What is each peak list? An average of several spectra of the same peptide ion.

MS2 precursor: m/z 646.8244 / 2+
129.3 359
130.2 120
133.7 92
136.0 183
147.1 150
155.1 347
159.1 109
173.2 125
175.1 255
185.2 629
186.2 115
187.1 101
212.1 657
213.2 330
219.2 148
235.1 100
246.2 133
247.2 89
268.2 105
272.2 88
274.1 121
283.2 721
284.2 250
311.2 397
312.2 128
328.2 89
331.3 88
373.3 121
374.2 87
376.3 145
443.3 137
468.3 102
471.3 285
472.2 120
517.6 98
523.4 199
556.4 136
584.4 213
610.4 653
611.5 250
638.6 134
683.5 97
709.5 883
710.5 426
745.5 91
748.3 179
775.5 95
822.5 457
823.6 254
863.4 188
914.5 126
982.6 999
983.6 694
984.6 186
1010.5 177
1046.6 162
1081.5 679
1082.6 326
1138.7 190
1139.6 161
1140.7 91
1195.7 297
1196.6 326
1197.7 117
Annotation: 175.1 (y1 +R) | 376.3 (y3 +SN) | 523.4 (y4 +F) | 610.4 (y5 +S) | 709.5 (y6 +V) | 822.5 (y7 +I) | 982.6 (y8 +C[+57.0215]) | 1081.5 (y9 +V) | 1138.7 (y10 +G) | 1195.7 (y11 +G) | 155.1 (b2 +PG) | 212.1 (b3 +G) | 311.2 (b4 +V) | 471.3 (b5 +C[+57.0215]) | 584.4 (b6 +I) | 683.5 (b7 +V) | 272.2 (y2-NH3) | 443.3 (a5) | 556.4 (a6) | 472.2 (b5 13C) | 611.5 (y5 13C) | 710.5 (y6 13C) | 823.6 (y7 13C) | 983.6 (y8 13C) | 1082.6 (y9 13C) | 1139.6 (y10 13C)
Proposed peptide: PGGVC[+57.0215]IVSFSNR 0.99
Monoisotopic mass: 1291.6343 Da | Matched intensity: 59% | Cleavages seen: 10 of 11 | Stretches of unproven order: S10-N11

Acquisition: Species: Zea mays. For these spectra the fragmentation method was HCD. Fragments were measured at unit resolution, so match them within 0.5 m/z.